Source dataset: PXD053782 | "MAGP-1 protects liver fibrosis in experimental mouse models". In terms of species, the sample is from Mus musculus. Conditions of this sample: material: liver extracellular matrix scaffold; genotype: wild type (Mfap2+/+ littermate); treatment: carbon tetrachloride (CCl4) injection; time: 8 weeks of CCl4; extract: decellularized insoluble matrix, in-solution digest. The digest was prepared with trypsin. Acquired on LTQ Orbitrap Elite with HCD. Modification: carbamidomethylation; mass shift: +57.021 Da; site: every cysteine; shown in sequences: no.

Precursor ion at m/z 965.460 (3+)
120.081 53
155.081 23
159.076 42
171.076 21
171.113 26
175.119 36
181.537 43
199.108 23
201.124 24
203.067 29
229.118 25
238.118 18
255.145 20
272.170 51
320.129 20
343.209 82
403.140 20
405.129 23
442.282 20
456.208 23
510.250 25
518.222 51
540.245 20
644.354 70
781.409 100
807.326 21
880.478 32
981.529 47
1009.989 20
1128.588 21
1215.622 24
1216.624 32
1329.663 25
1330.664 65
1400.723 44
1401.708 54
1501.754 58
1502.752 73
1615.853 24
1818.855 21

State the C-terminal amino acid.
Arginine, i.e. R.

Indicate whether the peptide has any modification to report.
Yes, record oxidation on W23.

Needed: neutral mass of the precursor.
2893.358 Da, which is the difference m/z − 1.00728 multiplied by 3.

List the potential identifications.
TGLDSPTGFDSSDITANSFTVHW[Oxidation]VAPR
ID confidence: fairly confident, 90%

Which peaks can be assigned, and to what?
120.08 [immonium F], 159.08 [b2], 171.11 [int GL], 175.12 [y1], 199.11 [int PT], 201.12 [int TV], 203.07 [int DS], 229.12 [int LD], 255.15 [y2-NH3], 272.17 [y2], 343.21 [y3], 442.28 [y4], 456.21 [b5-H2O], 518.22 [int PTGFD], 644.35 [y5], 781.41 [y6], 880.48 [y7], 981.53 [y8], 1009.99 [y18++], 1128.59 [y9], 1215.62 [y10], 1216.62 [y10 M+1], 1329.66 [y11], 1400.72 [y12], 1501.75 [y13], 1502.75 [y13 M+1]